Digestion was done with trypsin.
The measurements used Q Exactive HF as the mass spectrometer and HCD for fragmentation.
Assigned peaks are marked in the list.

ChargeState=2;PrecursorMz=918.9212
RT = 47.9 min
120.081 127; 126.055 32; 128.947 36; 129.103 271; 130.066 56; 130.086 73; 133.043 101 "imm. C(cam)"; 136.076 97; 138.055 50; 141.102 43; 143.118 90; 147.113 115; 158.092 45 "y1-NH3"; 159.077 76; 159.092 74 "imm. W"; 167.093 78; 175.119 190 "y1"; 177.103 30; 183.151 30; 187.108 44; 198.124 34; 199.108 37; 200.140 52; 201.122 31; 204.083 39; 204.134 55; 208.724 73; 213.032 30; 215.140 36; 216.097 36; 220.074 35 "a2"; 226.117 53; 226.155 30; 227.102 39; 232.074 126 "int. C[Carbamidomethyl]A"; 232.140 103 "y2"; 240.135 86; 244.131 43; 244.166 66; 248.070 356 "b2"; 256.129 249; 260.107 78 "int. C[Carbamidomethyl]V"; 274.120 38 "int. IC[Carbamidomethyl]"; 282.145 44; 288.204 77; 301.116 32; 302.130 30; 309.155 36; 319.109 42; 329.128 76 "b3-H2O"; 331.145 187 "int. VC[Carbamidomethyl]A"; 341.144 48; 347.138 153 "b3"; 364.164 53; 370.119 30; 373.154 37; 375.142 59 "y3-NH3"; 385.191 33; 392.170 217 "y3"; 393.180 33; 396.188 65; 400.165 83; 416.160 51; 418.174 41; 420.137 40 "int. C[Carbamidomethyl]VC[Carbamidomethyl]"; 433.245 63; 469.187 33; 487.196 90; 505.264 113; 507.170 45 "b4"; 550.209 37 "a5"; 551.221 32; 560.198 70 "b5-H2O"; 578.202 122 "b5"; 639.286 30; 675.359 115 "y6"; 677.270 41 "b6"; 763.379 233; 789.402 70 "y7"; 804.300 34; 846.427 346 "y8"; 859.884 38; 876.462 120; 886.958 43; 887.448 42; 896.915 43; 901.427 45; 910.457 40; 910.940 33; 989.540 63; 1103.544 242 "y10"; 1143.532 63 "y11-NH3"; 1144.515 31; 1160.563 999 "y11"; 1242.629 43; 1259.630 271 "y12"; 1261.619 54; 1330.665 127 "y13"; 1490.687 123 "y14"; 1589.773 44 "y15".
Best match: SC[Carbamidomethyl]VC[Carbamidomethyl]AVGWAGNGLIC[Carbamidomethyl]GR (confidence 99%)
PTMs: carbamidomethylation on C2, carbamidomethylation on C4 and carbamidomethylation on C15
Molecular formula: C75H121N25O23S3
Theoretical neutral mass: 1835.8229 Da
Error: +2.7 ppm
Observed mass: 1835.828 Da